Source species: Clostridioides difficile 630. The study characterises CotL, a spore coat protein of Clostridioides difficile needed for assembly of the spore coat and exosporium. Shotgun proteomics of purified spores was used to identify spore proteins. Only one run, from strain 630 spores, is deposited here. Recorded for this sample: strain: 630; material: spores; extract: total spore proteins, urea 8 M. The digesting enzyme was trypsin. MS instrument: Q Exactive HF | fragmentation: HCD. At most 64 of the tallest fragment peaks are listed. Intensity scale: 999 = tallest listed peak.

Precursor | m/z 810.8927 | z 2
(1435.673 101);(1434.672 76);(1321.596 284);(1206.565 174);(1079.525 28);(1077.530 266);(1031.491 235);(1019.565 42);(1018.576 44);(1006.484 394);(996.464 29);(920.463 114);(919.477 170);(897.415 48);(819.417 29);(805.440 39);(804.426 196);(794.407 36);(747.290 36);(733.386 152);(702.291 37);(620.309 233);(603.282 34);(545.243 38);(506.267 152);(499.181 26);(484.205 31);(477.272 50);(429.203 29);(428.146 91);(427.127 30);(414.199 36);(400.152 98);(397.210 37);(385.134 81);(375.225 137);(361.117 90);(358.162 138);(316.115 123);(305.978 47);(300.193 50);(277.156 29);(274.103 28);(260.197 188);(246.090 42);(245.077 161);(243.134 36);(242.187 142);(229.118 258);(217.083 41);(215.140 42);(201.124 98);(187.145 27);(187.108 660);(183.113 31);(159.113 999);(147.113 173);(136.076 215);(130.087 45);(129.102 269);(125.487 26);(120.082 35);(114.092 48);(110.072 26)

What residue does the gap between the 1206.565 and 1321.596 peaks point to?
The gap equals 115.031 and corresponds to aspartate (D), which has a residue mass of 115.027.

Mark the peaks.
147.11  y1 +K
260.20  y2 +L
375.23  y3 +D
506.27  y4 +M
620.31  y5 +N
733.39  y6 +L
804.43  y7 +A
1006.48  y9 +SD
1077.53  y10 +A
1206.57  y11 +E
1321.60  y12 +D
1434.67  y13 +I
187.11  b2 +SV
300.19  b3 +I
129.10  y1-H2O
130.09  y1-NH3
242.19  y2-H2O
603.28  y5-NH3
397.21  b4-H2O
159.11  a2
201.12  internal ID-CO
217.08  internal DE-CO
229.12  internal ID
245.08  internal DE
246.09  internal NM
274.10  internal ASD
316.12  internal DEA
358.16  internal IDE
361.12  internal NMD
414.20  internal DALN
1435.67  y13 iso1

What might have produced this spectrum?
{"SVIDEASDALNMDLK": "99%"}

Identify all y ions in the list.
y1, y2, y3, y4, y5, y6, y7, y9, y10, y11, y12 and y13.

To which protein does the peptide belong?
Malonyl CoA-acyl carrier protein transacylase (fabD, Q18B46), residues 31 to 45.

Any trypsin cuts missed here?
It has none.

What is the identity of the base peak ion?
m/z 159.113 is identified as a2, representing the first 2 residues (SV), charge 1+, minus CO.